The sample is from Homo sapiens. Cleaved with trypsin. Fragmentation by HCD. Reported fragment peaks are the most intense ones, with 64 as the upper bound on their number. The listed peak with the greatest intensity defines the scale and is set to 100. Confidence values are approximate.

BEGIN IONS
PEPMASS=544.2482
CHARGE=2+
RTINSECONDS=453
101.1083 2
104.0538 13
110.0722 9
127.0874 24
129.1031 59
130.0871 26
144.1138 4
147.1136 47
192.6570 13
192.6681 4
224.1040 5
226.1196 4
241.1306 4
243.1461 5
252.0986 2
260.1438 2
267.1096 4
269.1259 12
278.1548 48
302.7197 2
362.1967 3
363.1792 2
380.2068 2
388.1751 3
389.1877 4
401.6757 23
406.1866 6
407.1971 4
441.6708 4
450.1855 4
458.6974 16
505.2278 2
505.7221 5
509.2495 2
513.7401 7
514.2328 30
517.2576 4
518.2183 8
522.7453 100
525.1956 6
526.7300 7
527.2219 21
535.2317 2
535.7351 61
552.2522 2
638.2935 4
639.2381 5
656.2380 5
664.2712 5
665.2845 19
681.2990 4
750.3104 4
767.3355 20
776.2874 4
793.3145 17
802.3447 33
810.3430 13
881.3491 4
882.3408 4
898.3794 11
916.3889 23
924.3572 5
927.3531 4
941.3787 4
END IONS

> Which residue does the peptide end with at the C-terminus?
The residue is lysine (K).

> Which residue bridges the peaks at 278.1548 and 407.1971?
The gap comes to 129.0423. The residue that fits is glutamate (E), residue mass 129.0426.

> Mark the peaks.
147.1136: y1 +K, 278.1548: y2 +M, 407.1971: y3 +E, 665.2845: y5 +EE, 802.3447: y6 +H, 401.6757: y6²⁺, 916.3889: y7 +N, 458.6974: y7²⁺, 552.2522: b4, 681.2990: b5 +E, 810.3430: b6 +E, 941.3787: b7 +M, 129.1031: y1-H2O, 130.0871: y1-NH3, 260.1438: y2-H2O, 389.1877: y3-H2O, 898.3794: y7-H2O, 450.1855: y7-NH3²⁺, 269.1259: b2-NH3, 406.1866: b3-NH3, 535.2317: b4-NH3, 664.2712: b5-NH3, 793.3145: b6-NH3, 924.3572: b7-NH3, 144.1138: a1, 535.7351: p-NH3²⁺, 267.1096: internal HE, 525.1956: internal HEEE, 101.1083: imm K, 104.0538: imm M, 110.0722: imm H

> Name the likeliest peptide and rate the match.
1. [Carbamyl]-KNHEEEMK [confident, 99%]